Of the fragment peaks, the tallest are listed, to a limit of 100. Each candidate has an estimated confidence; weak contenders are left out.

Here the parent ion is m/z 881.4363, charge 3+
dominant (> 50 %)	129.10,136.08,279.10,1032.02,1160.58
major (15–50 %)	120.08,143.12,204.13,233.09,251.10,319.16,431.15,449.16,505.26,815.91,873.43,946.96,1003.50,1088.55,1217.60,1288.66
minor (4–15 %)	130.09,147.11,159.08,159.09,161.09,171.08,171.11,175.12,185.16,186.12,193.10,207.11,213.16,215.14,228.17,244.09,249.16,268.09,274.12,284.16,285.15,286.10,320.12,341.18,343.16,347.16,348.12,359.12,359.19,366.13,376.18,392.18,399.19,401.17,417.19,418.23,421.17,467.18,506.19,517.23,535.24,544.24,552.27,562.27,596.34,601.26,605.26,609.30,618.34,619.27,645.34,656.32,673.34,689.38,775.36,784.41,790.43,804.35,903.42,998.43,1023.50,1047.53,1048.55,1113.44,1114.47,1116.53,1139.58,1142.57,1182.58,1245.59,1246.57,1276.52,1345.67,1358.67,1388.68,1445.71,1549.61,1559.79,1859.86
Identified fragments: imm(F) 120.08; y(1)-H2O+ 129.10; y(1)-NH3+ 130.09; imm(Y) 136.08; internal-LG-CO 143.12; y(1)+ 147.11; internal-LG 171.11; y(2)-H2O+ 186.12; y(2)+ 204.13; internal-TL 215.14; internal-VK 228.17; internal-AD[Carbamidomethyl] 244.09; a(2)+ 251.10; b(2)+ 279.10; y(3)+ 319.16; internal-AD[Carbamidomethyl]V 343.16; b(3)-H2O+ 348.12; internal-DAD[Carbamidomethyl] 359.12; internal-STLG 359.19; b(3)+ 366.13; internal-IFD 376.18; internal-DSTL 417.19; y(4)+ 418.23; b(4)-H2O+ 449.16; b(4)+ 467.18; y(5)+ 505.26; internal-FDAD[Carbamidomethyl] 506.19; y(6)+ 618.34; b(6)-H2O+ 619.27; y(7)+ 689.38; y(8)+ 790.43; y(16)++ 815.91; y(17)++ 873.43; y(18)++ 946.96; y(19)++ 1003.50; y(20)-NH3++ 1023.50; y(20)++ 1032.02; y(21)++ 1088.55; y(12)-H2O+ 1142.57; y(12)+ 1160.58; y(23)++ 1182.58; y(13)+ 1288.66; y(15)+ 1559.79
ID: YDSTLGIFDAD[Carbamidomethyl]VKPSGETAISVDGK
P(correct): 40%
Alternative assignments: YDSTLGIFDADVKPSGE[Carbamidomethyl]TAISVDGK - 25%; YDSTLGIFDADVK[Carbamidomethyl]PSGETAISVDGK - 5%
Too few site-determining ions to place the modification firmly.
Neutral mass: 2641.287 Da

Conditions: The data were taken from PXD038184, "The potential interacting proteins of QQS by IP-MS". The sample was prepared from Arabidopsis thaliana. The study looks for proteins that interact with QQS during Arabidopsis pollen development. Anther proteins from wild type and from plants overexpressing tagged QQS (35S:QQS-Flag or 35S:QQS-GFP) at flower stages 12-15 were immunoprecipitated with anti-Flag or GFP-Trap beads and analysed by mass spectrometry. Proteins were subjected to digestion with trypsin. The instrument in this experiment was LTQ; ions were fragmented by HCD.